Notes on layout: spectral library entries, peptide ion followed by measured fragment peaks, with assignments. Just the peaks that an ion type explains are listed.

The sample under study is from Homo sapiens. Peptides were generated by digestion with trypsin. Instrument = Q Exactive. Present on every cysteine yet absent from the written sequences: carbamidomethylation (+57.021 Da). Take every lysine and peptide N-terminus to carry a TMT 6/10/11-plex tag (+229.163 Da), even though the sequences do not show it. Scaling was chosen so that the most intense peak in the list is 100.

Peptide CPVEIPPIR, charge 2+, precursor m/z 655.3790
175.119	61	y1
230.170	100	tag ion
326.170	14	internal PVE
362.206	63	a1
368.228	13	y3-NH3
390.201	67	b1
465.283	59	y4-NH3
482.310	51	y4
595.391	44	y5
715.364	93	b4
828.445	36	b5
920.556	50	y8
Confidence: 98%

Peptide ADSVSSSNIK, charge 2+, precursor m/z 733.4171
230.170	100	tag ion
273.212	15	a1
301.207	20	b1
376.276	47	y1
416.235	56	b2
475.273	6	a3
489.360	15	y2
503.266	30	b3
574.338	14	a4
602.335	22	b4
603.404	10	y3
671.359	5	b5-H2O
689.369	11	b5
690.433	11	y4
758.385	5	b6-H2O
776.402	6	b6
777.471	10	y5
845.424	6	b7-H2O
863.428	7	b7
864.499	24	y6
949.480	5	a8
959.470	5	b8-H2O
963.570	7	y7
977.473	27	b8
1050.596	20	y8
1090.555	13	b9
1165.626	9	y9
Confidence: 99%

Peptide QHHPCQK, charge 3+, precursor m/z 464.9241
110.072	100	imm H
230.170	41	tag ion
258.091	10	internal PC
358.229	62	b1
376.277	15	y1
467.291	38	a2
495.287	52	b2
504.336	13	y2
664.368	15	y3
761.417	12	y4
Confidence: 99%

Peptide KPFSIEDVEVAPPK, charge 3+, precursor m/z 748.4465
201.123	5	internal SI
217.134	3	internal PF-CO
229.118	4	internal VE
230.170	47	tag ion
245.129	4	internal PF
332.160	5	internal PFS
376.276	52	y1
473.328	63	y2
552.370	3	y3-H2O
559.433	18	a1
570.381	43	y3
587.428	38	b1
641.417	12	y4
689.314	5	internal PFSIED
803.554	11	a3
831.548	3	b3
890.586	14	a4
900.570	4	b4-H2O
918.582	24	b4
1003.670	13	a5
1031.666	8	b5
1132.714	5	a6
1160.707	15	b6
1257.724	4	b7-H2O
1275.735	100	b7
1346.808	3	a8
1374.803	8	b8
1503.845	9	b9
Confidence: 99%

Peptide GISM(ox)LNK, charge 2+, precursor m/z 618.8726
230.170	100	tag ion
259.197	5	a1
287.192	28	b1
372.281	26	a2
376.276	42	y1
400.275	21	b2
459.313	13	a3
487.308	18	b3
490.319	20	y2
570.344	18	b4-CH4SO
603.402	11	y3
683.429	12	b5-CH4SO
686.440	10	y4-CH4SO
773.471	21	y5-CH4SO
797.472	10	b6-CH4SO
Confidence: 99%

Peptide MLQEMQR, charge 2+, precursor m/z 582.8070
101.071	19	imm Q
102.055	9	imm E
104.053	32	imm M
112.087	13	imm R-NH3
158.093	13	y1-NH3
175.119	71	y1
230.170	97	tag ion
242.150	15	internal LQ
258.109	12	internal QE
260.107	12	internal MQ
286.151	19	y2-NH3
303.178	12	y2
333.216	23	a1
361.211	56	b1
371.193	15	internal LQE
417.192	10	y3-NH3
434.218	30	y3
446.300	12	a2
474.295	62	b2
574.358	15	a3
602.353	70	b3
674.293	9	y5-NH3
691.319	16	y5
703.401	27	a4
731.396	100	b4
804.403	33	y6
862.436	16	b5
Confidence: 99%